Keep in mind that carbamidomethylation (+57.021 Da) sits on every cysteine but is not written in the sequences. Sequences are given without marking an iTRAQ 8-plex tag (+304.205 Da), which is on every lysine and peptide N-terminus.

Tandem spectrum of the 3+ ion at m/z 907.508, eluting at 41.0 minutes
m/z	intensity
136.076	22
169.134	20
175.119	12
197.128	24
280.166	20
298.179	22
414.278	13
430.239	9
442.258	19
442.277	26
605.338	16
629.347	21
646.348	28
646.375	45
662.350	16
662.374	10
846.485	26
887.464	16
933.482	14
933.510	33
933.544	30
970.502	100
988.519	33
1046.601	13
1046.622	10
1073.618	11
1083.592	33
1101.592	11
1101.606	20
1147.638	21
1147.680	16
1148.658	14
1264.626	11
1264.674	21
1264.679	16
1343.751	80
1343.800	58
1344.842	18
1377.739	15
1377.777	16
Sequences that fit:
1) HYGPQTLYLPVTLSSIPVFQR | secure
Modifications: only the fixed ones
Chemical formula: C121[13C]7H198N31[15N]O33
Calculated monoisotopic mass: 2719.5004 Da
Explained intensity: 71%
Cleavages seen: 14 of 20
Observed mass: 2719.502 Da
Order not fixed by the main ion series: P4-Q5, P10-V11, S15-I16, P17-Q20
Explained peaks:
175.12	y1
646.38	y5
846.49	y7
933.51	y8
1046.60	y9
1147.64	y10
1343.75	y12
442.28	b1
605.34	b2
662.35	b3
887.46	b5
988.52	b6
1101.61	b7
1264.67	b8
1377.74	b9
629.35	y5-NH3
970.50	b6-H2O
1083.59	b7-H2O
1264.68	b20-H2O^2+
414.28	a1
169.13	internal PV-CO
197.13	internal PV
280.17	internal PVT-H2O
298.18	internal PVT
136.08	imm(Y)

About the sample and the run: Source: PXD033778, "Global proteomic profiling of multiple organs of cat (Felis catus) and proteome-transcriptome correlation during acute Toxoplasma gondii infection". organism=Felis catus. Recorded for this sample: time: 7 days post-infection. The sample was digested using trypsin. Note that the instrument was TripleTOF 5600.